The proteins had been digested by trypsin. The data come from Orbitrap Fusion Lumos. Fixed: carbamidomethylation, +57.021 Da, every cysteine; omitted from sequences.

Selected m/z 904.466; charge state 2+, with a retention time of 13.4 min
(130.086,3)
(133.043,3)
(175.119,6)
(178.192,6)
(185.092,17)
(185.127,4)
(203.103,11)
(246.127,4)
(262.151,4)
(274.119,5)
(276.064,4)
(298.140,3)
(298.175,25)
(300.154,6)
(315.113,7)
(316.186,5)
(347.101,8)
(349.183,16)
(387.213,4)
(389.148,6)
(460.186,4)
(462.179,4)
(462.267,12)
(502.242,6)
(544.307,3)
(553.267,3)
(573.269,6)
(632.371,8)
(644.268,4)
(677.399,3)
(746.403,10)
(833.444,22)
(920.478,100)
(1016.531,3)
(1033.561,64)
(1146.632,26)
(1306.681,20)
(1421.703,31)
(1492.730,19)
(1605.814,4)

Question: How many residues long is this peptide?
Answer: The peptide has 17 residues.

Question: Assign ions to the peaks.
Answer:
133.043,immonium C(cam)
175.119,y1
185.092,b2-H2O
185.127,int. LA
203.103,b2
246.127,int. CL-CO
262.151,y2
274.119,int. CL
276.064,int. DC
298.175,b3-H2O
300.154,int. LAD
316.186,b3
347.101,int. ADC
349.183,y3
389.148,int. DCL
460.186,int. LADC
462.267,y4
632.371,y6
644.268,b6-H2O
833.444,y8
920.478,y9
1016.531,y10-NH3
1033.561,y10
1306.681,y12
1421.703,y13
1492.730,y14
1605.814,y15

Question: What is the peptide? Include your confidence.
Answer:
1) TTLADCLISSNGIISSR 0.99

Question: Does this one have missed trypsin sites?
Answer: No missed cleavages.